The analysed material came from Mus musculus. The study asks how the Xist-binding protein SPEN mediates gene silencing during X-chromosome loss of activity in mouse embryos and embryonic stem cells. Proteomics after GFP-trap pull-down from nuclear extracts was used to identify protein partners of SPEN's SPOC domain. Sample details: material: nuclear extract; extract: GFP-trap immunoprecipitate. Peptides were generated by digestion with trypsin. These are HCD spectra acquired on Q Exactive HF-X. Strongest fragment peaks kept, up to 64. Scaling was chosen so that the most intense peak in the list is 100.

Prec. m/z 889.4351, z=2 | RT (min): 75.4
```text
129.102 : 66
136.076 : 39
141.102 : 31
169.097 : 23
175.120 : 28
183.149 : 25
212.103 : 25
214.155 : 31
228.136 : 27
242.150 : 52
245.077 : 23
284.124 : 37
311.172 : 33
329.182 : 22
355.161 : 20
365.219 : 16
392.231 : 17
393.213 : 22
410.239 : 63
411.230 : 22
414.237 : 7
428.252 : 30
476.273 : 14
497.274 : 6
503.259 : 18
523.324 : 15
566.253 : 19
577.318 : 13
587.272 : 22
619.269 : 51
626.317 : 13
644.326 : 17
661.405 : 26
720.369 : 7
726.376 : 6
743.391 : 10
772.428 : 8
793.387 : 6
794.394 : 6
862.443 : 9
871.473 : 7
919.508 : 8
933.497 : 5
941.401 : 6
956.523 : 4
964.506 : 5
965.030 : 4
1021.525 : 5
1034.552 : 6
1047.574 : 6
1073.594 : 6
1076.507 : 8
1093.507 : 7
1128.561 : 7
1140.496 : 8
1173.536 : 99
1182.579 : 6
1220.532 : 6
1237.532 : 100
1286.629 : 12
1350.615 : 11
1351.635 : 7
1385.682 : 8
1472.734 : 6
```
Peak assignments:
1237.53 → y10
1173.54 → y10-CH4SO
410.24 → b4-H2O
242.15 → b2
619.27 → y10 2+
311.17 → b3-H2O
214.16 → a2
428.25 → b4
175.12 → y1
587.27 → y10-CH4SO 2+
411.23 → b4-NH3
329.18 → b3
503.26 → y4
523.32 → b5-H2O
1350.62 → y11
1140.50 → y9
1385.68 → y12-CH4SO
Interpretation: QLSVIPPMM(ox)FDAEQR
Certainty: tentative, 50%
Runners-up: QLSVIPPM(ox)MFDAEQR, tentative, 45%
Localization is not certain.
From protein: Nuclear receptor corepressor 1 (Ncor1, Q60974)
Taxon: Mus musculus